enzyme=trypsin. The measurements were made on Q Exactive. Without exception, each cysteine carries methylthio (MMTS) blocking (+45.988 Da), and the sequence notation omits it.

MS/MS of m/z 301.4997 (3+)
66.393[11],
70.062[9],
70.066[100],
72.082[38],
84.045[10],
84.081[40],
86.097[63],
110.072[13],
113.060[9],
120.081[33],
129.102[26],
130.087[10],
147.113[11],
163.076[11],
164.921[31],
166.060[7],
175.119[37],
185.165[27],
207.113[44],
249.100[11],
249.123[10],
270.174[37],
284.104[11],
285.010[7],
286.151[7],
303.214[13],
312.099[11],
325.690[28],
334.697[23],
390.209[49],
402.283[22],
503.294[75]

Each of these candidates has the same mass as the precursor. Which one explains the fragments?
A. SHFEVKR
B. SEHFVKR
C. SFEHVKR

Option C. Matches (b and y ions) = 3 for A, 3 for B and 5 for C.

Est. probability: 99%
Peaks accounted for: 72.082 = immonium V, 84.045 = immonium E-H2O, 84.081 = immonium K-NH3, 110.072 = immonium H, 120.081 = immonium F, 175.119 = y1, 207.113 = a2, 270.174 = y4(2+), 303.214 = y2, 325.690 = y5-H2O(2+), 334.697 = y5(2+), 402.283 = y3